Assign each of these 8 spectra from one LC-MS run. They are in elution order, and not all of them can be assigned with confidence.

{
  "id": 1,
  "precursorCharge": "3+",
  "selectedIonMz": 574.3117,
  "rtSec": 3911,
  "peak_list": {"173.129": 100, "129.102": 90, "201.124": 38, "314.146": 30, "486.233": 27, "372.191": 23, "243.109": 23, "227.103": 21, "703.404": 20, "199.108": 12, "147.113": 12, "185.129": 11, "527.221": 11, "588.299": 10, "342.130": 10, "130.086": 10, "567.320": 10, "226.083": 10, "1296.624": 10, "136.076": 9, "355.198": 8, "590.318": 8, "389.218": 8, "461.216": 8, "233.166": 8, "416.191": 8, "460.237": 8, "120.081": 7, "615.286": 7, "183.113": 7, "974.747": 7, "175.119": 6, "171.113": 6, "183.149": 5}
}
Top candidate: KAEGTTPPHVITVQDK (confidence 90%)
Matched peaks: 129.102 -> y1-H2O, 130.086 -> y1-NH3, 147.113 -> y1, 183.113 -> b2-NH3, 372.191 -> y3-H2O, 460.237 -> b9^2, 567.320 -> y10^2, 588.299 -> b6, 590.318 -> y5, 703.404 -> y6

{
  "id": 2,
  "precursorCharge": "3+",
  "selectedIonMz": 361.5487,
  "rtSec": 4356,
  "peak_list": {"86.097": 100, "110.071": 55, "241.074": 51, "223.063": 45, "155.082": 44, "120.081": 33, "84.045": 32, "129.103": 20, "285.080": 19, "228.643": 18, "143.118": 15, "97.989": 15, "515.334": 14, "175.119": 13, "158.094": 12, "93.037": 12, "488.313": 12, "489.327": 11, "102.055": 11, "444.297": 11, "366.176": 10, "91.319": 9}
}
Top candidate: unknown

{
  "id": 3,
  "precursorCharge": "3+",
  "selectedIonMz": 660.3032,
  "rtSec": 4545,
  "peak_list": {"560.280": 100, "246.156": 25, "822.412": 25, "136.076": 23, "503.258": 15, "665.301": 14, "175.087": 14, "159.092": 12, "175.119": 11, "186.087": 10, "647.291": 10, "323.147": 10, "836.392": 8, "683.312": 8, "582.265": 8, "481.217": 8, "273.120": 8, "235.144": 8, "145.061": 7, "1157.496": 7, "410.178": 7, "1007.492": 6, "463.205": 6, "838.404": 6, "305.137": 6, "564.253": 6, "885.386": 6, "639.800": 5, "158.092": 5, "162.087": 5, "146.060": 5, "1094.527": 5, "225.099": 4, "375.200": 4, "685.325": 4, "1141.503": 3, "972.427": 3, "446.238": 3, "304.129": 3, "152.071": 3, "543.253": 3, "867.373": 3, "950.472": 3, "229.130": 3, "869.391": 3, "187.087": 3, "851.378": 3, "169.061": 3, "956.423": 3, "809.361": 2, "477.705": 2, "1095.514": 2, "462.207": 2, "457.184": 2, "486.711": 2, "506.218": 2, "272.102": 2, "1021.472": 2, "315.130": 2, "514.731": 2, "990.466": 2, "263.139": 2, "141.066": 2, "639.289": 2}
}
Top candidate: unassigned

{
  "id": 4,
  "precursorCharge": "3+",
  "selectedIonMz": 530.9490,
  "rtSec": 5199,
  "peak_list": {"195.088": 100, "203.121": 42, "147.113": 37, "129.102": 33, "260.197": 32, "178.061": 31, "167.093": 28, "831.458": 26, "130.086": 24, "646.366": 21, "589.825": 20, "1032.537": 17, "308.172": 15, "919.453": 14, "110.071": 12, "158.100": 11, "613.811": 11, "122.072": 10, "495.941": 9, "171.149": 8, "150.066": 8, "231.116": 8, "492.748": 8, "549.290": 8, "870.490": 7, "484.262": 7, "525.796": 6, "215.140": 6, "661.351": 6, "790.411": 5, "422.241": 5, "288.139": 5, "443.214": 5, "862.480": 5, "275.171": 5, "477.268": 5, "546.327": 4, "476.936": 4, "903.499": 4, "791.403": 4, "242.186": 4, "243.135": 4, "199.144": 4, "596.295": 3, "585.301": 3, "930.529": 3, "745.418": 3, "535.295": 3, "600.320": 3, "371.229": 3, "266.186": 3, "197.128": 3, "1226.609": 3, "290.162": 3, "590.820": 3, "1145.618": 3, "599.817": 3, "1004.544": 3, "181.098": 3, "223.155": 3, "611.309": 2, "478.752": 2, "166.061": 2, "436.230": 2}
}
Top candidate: unassigned

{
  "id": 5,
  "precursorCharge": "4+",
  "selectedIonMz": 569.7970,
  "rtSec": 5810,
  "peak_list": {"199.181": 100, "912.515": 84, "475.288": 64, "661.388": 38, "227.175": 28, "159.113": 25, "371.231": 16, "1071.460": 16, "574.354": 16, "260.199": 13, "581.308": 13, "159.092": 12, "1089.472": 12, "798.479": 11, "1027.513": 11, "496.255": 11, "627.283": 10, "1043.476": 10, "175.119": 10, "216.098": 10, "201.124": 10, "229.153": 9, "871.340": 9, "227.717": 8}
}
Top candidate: EETREEDSIKLDGLSVSQIK (confidence 90%)
Matched peaks: 260.199 -> y2, 371.231 -> y3-NH3, 475.288 -> y4, 574.354 -> y5, 627.283 -> b5-H2O, 661.388 -> y6, 871.340 -> b7-H2O, 1071.460 -> b9-H2O, 1089.472 -> b9

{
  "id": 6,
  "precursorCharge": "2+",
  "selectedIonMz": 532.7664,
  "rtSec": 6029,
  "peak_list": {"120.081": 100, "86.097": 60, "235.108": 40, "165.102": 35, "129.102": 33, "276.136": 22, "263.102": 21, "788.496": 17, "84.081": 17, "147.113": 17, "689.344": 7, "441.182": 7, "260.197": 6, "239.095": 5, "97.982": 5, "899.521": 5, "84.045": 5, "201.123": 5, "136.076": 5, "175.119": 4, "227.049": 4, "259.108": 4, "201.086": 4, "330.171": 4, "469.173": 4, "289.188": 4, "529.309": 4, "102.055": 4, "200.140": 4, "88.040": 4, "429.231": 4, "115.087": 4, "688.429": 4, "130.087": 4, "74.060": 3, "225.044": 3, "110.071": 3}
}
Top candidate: none found

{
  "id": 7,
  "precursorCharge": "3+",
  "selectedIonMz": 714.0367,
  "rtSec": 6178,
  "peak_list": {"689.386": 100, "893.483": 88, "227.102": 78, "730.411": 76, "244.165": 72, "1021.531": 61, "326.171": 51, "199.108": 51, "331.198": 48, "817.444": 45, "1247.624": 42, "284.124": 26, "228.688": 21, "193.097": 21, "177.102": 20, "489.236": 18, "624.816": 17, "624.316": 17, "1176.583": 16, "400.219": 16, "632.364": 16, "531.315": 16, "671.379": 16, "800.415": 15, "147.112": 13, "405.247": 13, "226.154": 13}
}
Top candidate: none found

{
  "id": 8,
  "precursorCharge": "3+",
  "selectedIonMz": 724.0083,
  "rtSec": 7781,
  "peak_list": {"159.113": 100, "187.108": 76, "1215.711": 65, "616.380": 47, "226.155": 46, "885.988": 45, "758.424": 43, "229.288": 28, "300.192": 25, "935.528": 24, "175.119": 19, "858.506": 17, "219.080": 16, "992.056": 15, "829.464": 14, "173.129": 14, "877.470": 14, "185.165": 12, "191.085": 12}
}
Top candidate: unassigned

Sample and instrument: Origin (species): Caenorhabditis elegans. Experimental condition: material: whole animals, neuronal proteins labelled by TurboID; genotype: pan-neuronal pkc-1(A160E) gain of function; pan-neuronal TurboID; time: young adult; extract: streptavidin-enriched proteins, total peptides. The proteins were cleaved with trypsin. MS/MS on Q Exactive HF, fragmentation by HCD.